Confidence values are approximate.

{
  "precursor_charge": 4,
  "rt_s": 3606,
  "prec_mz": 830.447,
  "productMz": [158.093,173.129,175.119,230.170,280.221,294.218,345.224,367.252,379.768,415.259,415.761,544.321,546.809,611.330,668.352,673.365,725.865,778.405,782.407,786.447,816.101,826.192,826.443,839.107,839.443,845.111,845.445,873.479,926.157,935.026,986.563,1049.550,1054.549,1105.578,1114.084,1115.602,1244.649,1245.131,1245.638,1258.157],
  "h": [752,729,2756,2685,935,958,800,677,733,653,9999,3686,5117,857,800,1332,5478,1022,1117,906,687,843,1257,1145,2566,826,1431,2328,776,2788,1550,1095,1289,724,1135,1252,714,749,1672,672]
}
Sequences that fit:
* (+229.16)-K(+229.16)QDFDENDILRELEELSLEAQGIR 99%
Modifications: a TMT 6/10/11-plex tag on the N-terminus and a TMT 6/10/11-plex tag on K1 | Share of listed intensity explained: 84% | Backbone bonds with an ion: 16 of 23 | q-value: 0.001 | Protein: Eukaryotic translation initiation factor 5B (Eif5b, Q05D44) | Protein positions: 50-73 | Observed mass: 3317.759 Da | Order not fixed by the main ion series: Q2-D3, F4-D5, L10-L13, A20-Q21, G22-I23
Fragment annotation: y1 = 175.119 | y3 = 345.224 | y5 = 544.321 | y6 = 673.365 | y7 = 786.447 | y8 = 873.479 | y9 = 986.563 | y10 = 1115.602 | y11 = 1244.649 | y16++ = 935.026 | y19++ = 1114.084 | y21++ = 1245.131 | b1++ = 294.218 | b3++ = 415.761 | b5++ = 546.809 | b6++ = 611.330 | b7++ = 668.352 | b8++ = 725.865 | b9++ = 782.407 | b15+++ = 778.405 | b16+++ = 816.101 | b17+++ = 845.111 | y1-NH3 = 158.093 | y19-NH3++ = 1105.578 | b17-H2O++ = 1258.157 | precursor-NH3++++ = 826.192 | tag ion = 230.170 | precursor-NH3++++ iso1 = 826.443 | b17+++ iso1 = 845.445 | y21++ iso1 = 1245.638

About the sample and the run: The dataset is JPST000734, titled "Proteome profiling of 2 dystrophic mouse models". The biological source of the sample is Mus musculus. Experimental condition: strain: C57BL/6 background; material: tibialis anterior muscle; health: mixed: healthy and Duchenne muscular dystrophy models; time: 16 weeks of age; multiplexed genotypes: wild type, mdx, mdx52 (3 mice each); fraction: IEF fraction 26. Proteolytic enzyme: trypsin. Which instrument and fragmentation? Q Exactive and HCD.